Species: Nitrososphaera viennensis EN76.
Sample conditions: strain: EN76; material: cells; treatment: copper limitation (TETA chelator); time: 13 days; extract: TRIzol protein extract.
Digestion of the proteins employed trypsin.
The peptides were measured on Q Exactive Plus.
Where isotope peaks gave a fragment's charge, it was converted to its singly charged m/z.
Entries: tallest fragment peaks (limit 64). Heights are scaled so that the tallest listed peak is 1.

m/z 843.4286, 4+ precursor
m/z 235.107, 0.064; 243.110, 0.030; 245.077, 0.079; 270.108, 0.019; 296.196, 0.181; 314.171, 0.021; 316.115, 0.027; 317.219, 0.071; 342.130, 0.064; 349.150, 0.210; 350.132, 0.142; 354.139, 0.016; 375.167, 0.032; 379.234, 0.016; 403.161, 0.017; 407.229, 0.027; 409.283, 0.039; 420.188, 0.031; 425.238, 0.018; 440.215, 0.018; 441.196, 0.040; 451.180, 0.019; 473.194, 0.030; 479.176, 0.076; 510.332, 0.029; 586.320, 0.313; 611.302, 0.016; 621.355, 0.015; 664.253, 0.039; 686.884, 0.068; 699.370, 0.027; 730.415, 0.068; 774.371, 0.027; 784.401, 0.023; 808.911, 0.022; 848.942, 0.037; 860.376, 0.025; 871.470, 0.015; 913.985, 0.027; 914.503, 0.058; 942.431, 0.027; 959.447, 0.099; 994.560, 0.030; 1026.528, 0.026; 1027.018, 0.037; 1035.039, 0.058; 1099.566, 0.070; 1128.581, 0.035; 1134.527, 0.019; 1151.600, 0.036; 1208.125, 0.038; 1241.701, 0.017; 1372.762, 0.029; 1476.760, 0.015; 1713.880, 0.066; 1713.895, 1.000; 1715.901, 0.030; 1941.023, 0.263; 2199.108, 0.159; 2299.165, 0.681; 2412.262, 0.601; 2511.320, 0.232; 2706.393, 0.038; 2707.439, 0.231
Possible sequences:
#1 GQYADEPVVLTEQNIPEDLRQNFKPGDAVK 0.99
Calculated mass: 3369.6841 Da
Backbone bonds with an ion: 15 of 29
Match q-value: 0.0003
Observed mass: 3369.685 Da
Stretches of unproven order: G1-Y3, D5-E6, P7-V8, E17-D18, L19-K24, P25-D27, A28-K30
Fragment matches: y3 317.219, y6 586.320, y12 1372.762, y12(2+) 686.884, y14(2+) 808.911, y15 1713.895, y16(2+) 913.985, y17 1941.023, y18(2+) 1035.039, y19(2+) 1099.566, y20 2299.165, y21 2412.262, y22 2511.320, y24 2707.439, b3 349.150, b4 420.188, b6 664.253, b8 860.376, b9 959.447, y15-17(2+) 848.942, y18-17(2+) 1026.528, b4-17 403.161, b9-17 942.431, int YA 235.107, int QN 243.110, int DE 245.077, int PGD 270.108, int PVV 296.196, int ADE 316.115, int DEP 342.130, int YAD 350.132, int PVVL 409.283, int EPVV 425.238, int PGDAV 440.215, int DEPV 441.196, int YADE 479.176, int PVVLT 510.332